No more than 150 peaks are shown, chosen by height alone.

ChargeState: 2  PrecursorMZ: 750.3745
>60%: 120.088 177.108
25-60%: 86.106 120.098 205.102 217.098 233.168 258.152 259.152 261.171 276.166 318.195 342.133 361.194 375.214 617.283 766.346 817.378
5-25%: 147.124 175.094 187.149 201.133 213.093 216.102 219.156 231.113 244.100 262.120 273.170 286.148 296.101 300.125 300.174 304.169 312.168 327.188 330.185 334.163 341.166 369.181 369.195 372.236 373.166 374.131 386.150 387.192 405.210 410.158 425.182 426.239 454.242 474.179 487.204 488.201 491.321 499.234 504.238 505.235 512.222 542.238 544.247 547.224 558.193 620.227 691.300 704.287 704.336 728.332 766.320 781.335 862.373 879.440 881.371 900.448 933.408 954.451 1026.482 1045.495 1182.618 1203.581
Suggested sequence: GFLGVFLFDNNEK
Posterior probability: 99%
Molecular formula: C71H102N16O20 | Monoisotopic mass: 1498.7456 Da | Bonds covered: 8 of 12 | Neutral mass: 1498.734 Da
Fragment annotation: 177.11 a2, 318.20 b3, 258.15 y2-H2O, 766.35 y6, 375.21 b4, 205.10 b2, 276.17 y2, 1026.48 y8, 504.24 y4, 304.17 internal GVF, 862.37 y7-NH3, 373.17 y3-NH3, 505.24 y8-NH3^2+, 879.44 y7, 300.17 b3-H2O, 487.20 y4-NH3, 1182.62 y10

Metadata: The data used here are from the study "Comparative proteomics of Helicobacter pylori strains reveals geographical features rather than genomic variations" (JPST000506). Sample conditions: organism: Helicobacter pylori. The protein sample was treated with trypsin for digestion.